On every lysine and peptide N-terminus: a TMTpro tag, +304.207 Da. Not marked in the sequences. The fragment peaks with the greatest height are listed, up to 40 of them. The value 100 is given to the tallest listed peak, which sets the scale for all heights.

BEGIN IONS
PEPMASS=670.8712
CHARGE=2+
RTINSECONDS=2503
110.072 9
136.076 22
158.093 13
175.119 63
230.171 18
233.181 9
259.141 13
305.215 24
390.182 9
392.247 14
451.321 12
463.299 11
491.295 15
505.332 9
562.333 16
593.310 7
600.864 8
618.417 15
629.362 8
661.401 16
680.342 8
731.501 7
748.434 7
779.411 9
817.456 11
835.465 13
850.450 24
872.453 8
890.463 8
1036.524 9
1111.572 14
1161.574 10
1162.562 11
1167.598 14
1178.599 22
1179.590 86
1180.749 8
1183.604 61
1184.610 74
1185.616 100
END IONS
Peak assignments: 175.12 y1; 593.31 y5; 680.34 y6; 779.41 y7; 850.45 y8; 491.30 b1; 562.33 b2; 661.40 b3; 748.43 b4; 835.47 b5; 158.09 y1-NH3; 259.14 y2-NH3; 390.18 y3-NH3; 817.46 b5-H2O; 463.30 a1; 305.22 intact tag
Matches:
- WAVSSVMTR (99%)
Modifications: only the fixed ones
Elemental formula: C53[13C]7H98N14[15N]2O16S
Monoisotopic mass: 1339.7243 Da
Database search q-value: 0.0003
Source protein: Actin-histidine N-methyltransferase (Setd3, Q91WC0)
Organism: Mus musculus
Order taken from the database: V6-T8

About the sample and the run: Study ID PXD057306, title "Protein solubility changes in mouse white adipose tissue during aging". Organism of origin: Mus musculus. Sample conditions: run type: fraction series; material: white adipose tissue; fraction: basic pH reverse phase fraction 40. Enzyme: trypsin. Measured on Q Exactive HF (HCD).